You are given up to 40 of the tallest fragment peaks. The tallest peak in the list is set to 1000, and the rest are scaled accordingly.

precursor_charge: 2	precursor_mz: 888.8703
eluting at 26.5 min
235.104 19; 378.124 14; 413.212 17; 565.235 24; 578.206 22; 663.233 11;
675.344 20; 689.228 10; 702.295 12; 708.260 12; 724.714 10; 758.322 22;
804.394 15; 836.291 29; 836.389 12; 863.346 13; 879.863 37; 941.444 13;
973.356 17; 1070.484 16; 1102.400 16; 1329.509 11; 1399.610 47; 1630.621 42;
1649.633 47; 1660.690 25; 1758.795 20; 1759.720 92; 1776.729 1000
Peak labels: y3 = 413.21; y5 = 675.34; y7 = 941.44; y8 = 1070.48; y11 = 1399.61; b3 = 378.12; b5 = 578.21; b7 = 836.29; b8 = 973.36; b9 = 1102.40; b13 = 1630.62; a2 = 235.10; precursor-H2O++ = 879.86; precursor = 1776.73
Proposed peptides:
* DFDEAEEHEYVEHK (0.99)
Elemental formula: C77H105N19O30
Calculated mass: 1775.7275 Da
Error: -0.8 ppm
Share of listed intensity explained: 79%
Bond coverage: 8 of 13
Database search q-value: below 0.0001
Order not fixed by the main ion series: D1-D3, E4-A5, Y10-V11, E12-H13

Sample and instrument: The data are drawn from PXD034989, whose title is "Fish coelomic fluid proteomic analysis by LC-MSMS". Proteins were subjected to digestion with trypsin. MS instrument: timsTOF Pro.